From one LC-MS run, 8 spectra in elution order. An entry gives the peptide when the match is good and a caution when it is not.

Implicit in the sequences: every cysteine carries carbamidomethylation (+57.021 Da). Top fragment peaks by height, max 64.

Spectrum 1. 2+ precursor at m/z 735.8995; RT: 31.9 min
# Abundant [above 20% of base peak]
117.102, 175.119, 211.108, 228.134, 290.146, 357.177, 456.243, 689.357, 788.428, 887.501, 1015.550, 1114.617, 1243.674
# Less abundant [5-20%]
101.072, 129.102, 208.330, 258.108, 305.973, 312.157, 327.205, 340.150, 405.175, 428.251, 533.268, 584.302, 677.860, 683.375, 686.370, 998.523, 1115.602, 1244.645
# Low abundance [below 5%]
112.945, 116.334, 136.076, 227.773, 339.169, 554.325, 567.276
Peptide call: VQEVQVVGVKDDR - very high
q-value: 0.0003
Annotation: 101.072 immonium Q; 175.119 y1; 211.108 b2-NH3; 228.134 b2; 258.108 int. QE; 290.146 y2; 327.205 int. VQV; 339.169 b3-H2O; 340.150 b3-NH3; 357.177 b3; 405.175 y3; 428.251 a4; 456.243 b4; 533.268 y4; 567.276 b5-NH3; 584.302 b5; 677.860 y12-NH3^2+; 683.375 b6; 686.370 y12^2+; 689.357 y6; 788.428 y7; 887.501 y8; 998.523 y9-NH3; 1015.550 y9; 1114.617 y10; 1243.674 y11

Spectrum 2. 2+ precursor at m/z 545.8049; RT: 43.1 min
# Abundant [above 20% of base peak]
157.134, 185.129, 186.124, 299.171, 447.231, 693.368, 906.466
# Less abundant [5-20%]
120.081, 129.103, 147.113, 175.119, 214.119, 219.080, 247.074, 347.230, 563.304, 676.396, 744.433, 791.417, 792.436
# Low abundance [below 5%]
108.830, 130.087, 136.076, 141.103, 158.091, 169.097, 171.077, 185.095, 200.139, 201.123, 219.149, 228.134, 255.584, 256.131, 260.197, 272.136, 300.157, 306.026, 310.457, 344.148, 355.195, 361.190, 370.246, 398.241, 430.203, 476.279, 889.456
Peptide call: AINVFVSANR - very high
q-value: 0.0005
Annotation: 120.081 immonium F; 157.134 a2; 158.091 y1-NH3; 175.119 y1; 185.129 b2; 186.124 int. NV-CO; 200.139 int. IN-CO; 214.119 int. NV; 228.134 int. IN; 272.136 y2-NH3; 299.171 b3; 361.190 int. NVF; 370.246 a4; 398.241 b4; 430.203 y4-NH3; 447.231 y4; 693.368 y6; 792.436 y7; 889.456 y8-NH3
Probably mixed in: ALDDISESIK, 2+, precursor 545.79. Ions: 147.113 y1; 260.197 y2; 300.157 b3; 347.230 y3; 563.304 y5; 791.417 y7

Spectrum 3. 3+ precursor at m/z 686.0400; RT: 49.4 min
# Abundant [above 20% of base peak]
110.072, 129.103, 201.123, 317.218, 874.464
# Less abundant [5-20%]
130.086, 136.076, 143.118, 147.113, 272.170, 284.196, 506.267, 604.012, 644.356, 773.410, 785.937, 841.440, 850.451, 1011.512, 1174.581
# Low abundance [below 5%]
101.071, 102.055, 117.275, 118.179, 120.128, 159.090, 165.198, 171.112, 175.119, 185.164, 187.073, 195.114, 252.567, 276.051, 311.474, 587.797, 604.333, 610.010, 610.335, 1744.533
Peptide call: DLKEGLLLYHTENNVGLK - high
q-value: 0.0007
Annotation: 102.055 immonium E; 110.072 immonium H; 129.103 y1-H2O; 130.086 y1-NH3; 136.076 immonium Y; 143.118 int. GL-CO; 147.113 y1; 171.112 int. GL; 201.123 a2; 284.196 int. GLL; 317.218 y3; 506.267 y9^2+; 587.797 y10^2+; 773.410 y7; 785.937 y14^2+; 841.440 y15-H2O^2+; 850.451 y15^2+; 874.464 y8; 1011.512 y9; 1174.581 y10

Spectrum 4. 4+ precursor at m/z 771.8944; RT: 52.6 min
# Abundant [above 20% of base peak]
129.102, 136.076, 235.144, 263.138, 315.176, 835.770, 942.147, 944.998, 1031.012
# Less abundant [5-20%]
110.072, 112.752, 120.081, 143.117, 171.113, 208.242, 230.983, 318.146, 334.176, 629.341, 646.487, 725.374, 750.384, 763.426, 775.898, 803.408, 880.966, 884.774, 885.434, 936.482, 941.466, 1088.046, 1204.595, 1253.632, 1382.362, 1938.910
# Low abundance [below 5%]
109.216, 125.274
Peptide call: YVAVM[Oxidation]PPHIGDQPLTGAYTVTLDGRGPSR - high
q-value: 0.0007
Annotation: 110.072 immonium H; 136.076 immonium Y; 143.117 int. VA-CO; 171.113 int. VA; 235.144 a2; 263.138 b2; 315.176 y6^2+; 318.146 int. AVM[Oxidation]; 334.176 b3; 629.341 y6; 725.374 y14^2+; 775.898 y15^2+; 803.408 y23^3+; 835.770 y24^3+; 880.966 y17^2+; 884.774 y25^3+; 936.482 y18-NH3^2+; 941.466 y27^3+; 944.998 y18^2+; 1031.012 y20^2+

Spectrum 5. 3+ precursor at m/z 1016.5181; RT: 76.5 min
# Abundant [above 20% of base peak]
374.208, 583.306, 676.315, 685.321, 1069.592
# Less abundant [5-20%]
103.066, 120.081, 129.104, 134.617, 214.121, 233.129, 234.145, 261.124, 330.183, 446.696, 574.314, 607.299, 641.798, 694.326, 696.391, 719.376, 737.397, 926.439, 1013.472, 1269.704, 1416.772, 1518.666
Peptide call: VNGELRQEGETSSMIFSIPYIISYVSK - high
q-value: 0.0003
Annotation: 120.081 immonium F; 129.104 y1-H2O; 214.121 b2; 233.129 int. PY-CO; 234.145 y2; 261.124 int. PY; 374.208 int. IPY; 583.306 y5; 607.299 b11^2+; 641.798 b12-H2O^2+; 685.321 b13-H2O^2+; 694.326 b13^2+; 696.391 y6; 1069.592 y9; 1269.704 y11; 1416.772 y12; 1518.666 b14

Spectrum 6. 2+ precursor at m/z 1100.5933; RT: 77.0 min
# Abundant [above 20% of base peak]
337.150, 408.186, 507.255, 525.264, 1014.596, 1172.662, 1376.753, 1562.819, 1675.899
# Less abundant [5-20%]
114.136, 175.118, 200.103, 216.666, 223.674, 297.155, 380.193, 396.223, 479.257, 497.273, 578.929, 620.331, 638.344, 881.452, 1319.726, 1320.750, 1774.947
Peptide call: EPAGAVIWGFGTPGATVTVTLR - high
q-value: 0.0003
Annotation: 175.118 y1; 200.103 int. AGA; 297.155 int. PAGA; 337.150 b4-H2O; 396.223 int. PAGAV; 408.186 b5-H2O; 497.273 a6; 507.255 b6-H2O; 525.264 b6; 620.331 b7-H2O; 638.344 b7; 881.452 b9; 1014.596 y10; 1172.662 y12; 1319.726 y13; 1376.753 y14; 1562.819 y15; 1675.899 y16

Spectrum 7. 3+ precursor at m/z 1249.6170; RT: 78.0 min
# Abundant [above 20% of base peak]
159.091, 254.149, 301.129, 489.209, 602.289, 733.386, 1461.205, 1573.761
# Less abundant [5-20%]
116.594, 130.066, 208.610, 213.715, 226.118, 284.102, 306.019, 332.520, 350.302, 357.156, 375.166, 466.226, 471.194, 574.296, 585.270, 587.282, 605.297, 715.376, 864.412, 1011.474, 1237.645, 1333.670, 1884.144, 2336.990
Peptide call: TSWNIPQPGEGDVREEALSTGGLDLIFMPGLGFDK - low
Annotation: 159.091 immonium W; 226.118 int. PQ; 301.129 int. WN; 357.156 b3-H2O; 375.166 b3; 466.226 y4; 471.194 b4-H2O; 489.209 b4; 574.296 a5; 585.270 b5-NH3; 587.282 int. PGLGFD; 602.289 b5; 715.376 y7-H2O; 733.386 y7; 864.412 y8; 1011.474 y9; 1237.645 y11

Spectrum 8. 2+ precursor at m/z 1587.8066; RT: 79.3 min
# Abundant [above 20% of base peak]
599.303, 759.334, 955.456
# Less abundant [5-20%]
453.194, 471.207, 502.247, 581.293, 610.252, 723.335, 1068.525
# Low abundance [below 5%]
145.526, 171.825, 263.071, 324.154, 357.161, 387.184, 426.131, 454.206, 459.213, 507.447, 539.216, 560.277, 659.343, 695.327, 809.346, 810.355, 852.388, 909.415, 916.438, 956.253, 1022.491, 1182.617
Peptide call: ALIDM[Oxidation]YIEGIADLGEM[Oxidation]ILLLPVCPPEEK - high
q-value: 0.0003
Annotation: 263.071 int. DM[Oxidation]; 324.154 int. PPE; 357.161 int. PVC; 387.184 y3-H2O; 426.131 int. DM[Oxidation]Y; 502.247 y4; 539.216 int. IDM[Oxidation]Y; 560.277 b5; 581.293 y5-H2O; 599.303 y5; 659.343 b6-CH4SO; 723.335 b6; 759.334 y6; 955.456 y8; 1022.491 b9; 1068.525 y9

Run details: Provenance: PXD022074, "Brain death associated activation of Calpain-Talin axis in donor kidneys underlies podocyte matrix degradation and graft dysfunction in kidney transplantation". organism=Homo sapiens. Recorded for this sample: run type: fraction series; material: kidney cortex biopsy, pooled; fraction: gel slice 19. Peptides were produced with trypsin as the protease. Source instrument: Q Exactive HF.